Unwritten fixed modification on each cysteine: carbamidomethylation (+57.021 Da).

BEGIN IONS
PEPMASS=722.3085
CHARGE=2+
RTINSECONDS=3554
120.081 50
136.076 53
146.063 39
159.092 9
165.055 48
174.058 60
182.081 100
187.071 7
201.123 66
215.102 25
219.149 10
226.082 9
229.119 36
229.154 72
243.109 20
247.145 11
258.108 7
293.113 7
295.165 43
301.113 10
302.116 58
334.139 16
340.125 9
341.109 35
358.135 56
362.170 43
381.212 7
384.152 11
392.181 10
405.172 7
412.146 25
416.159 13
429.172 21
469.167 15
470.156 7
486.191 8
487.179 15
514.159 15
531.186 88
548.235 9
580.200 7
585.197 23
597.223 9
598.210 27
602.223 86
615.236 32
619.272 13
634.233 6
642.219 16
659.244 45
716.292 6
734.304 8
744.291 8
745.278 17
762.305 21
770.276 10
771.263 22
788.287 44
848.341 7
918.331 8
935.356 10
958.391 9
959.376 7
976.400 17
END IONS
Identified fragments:
182.081: y1
295.165: y2
174.058: b1
302.116: b2
416.159: b3
531.186: b4
602.223: b5
659.244: b6
788.287: b7
935.356: b8
392.181: y3-H2O
514.159: b4-NH3
585.197: b5-NH3
642.219: b6-NH3
770.276: b7-H2O
771.263: b7-NH3
918.331: b8-NH3
146.063: a1
187.071: internal-DA
201.123: internal-DL-CO
215.102: internal-VD
219.149: internal-FV-CO
229.119: internal-DL
243.109: internal-QN
247.145: internal-FV
258.108: internal-AGE
301.113: internal-NDA
334.139: internal-GEF
358.135: internal-QND
362.170: internal-FVD
429.172: internal-QNDA
120.081: imm(F)
136.076: imm(Y)
Peptide matches:
1. [+42.0106]-MQNDAGEFVDLY (0.99)
Mods: acetylation on the N-terminus
Molecular formula: C63H90N14O23S
Monoisotopic mass: 1442.6024 Da
Cleavages seen: 10 of 11
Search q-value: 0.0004
Source protein: Small ribosomal subunit protein eS21 (RPS21, P63220)
Neutral mass: 1442.602 Da

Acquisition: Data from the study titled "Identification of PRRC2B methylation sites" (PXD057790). Material from Homo sapiens was analysed. Digestion enzyme: chymotrypsin. Data were collected with HCD fragmentation on Q Exactive.